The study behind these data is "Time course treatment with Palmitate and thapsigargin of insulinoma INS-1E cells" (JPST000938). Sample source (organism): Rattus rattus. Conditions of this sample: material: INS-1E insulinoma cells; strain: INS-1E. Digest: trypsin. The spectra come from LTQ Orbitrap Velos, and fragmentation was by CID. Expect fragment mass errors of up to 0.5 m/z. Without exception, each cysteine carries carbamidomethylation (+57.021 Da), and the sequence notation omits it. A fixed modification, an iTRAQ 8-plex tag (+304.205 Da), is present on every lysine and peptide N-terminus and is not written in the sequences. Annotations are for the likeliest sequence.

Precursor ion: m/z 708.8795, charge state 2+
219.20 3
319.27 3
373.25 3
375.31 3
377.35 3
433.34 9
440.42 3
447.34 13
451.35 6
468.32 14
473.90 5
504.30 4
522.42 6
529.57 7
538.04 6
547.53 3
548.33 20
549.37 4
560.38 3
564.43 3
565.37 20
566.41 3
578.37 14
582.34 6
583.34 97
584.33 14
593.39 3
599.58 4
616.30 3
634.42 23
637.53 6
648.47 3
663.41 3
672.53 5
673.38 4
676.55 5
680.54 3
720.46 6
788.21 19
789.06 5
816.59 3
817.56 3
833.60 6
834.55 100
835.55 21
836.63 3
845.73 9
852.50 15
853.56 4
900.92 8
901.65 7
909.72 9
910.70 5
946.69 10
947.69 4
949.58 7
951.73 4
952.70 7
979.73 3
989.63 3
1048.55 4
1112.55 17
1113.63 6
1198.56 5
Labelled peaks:
y1-18 433.34
a1 440.42
y1 451.35
b1 468.32
y2-17 548.33
y2-17 isotope 549.37
y2 or b2-18 565.37
b2 583.34
b2 isotope 584.33
y4-17 720.46
y5-18 816.59
y5 834.55
y5 isotope 835.55
b5 852.50
b5 isotope 853.56
y6 949.58
Candidates, best first:
#1 YDPGDNK [0.98]
Modified residues: only the fixed ones; Chemical formula: C48[13C]14H97N15[15N]2O20; Calculated mass: 1415.7506 Da; Share of listed intensity explained: 54%; Bond coverage: 4 of 6; Protein match: Kelch-like protein 25 (Klhl25, Q4KLM4); Position in protein: 417-423; Observed mass: 1415.744 Da; Stretches of unproven order: P3-D5